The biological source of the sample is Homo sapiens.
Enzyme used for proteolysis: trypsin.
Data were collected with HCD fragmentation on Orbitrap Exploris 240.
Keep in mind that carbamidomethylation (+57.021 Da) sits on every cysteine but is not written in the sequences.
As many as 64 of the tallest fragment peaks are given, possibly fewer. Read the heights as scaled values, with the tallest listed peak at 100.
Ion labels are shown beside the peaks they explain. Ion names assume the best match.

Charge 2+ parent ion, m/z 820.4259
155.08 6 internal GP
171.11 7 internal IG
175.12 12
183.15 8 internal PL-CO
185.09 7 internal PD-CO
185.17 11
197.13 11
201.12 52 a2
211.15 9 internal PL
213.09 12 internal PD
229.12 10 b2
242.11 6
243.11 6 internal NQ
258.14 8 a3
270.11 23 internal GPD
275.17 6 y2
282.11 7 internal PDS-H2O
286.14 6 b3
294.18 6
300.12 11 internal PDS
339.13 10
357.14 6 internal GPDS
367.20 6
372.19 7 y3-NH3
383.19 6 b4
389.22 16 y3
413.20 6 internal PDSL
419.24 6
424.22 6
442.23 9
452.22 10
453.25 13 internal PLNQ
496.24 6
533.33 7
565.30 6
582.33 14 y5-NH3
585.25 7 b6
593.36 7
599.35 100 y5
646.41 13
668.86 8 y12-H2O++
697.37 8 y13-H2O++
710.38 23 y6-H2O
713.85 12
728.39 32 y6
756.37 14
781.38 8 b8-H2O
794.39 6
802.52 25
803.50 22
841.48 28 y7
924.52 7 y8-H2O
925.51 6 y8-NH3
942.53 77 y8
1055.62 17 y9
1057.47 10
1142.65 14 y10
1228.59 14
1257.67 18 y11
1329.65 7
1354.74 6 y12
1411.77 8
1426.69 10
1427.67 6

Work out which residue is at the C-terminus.
Lysine (K)

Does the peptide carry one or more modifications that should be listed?
None.

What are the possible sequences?
1. DIGPDSLTIEPLNQK (0.99)

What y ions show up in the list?
y2, y3, y5, y6, y7, y8, y9, y10, y11 and y12.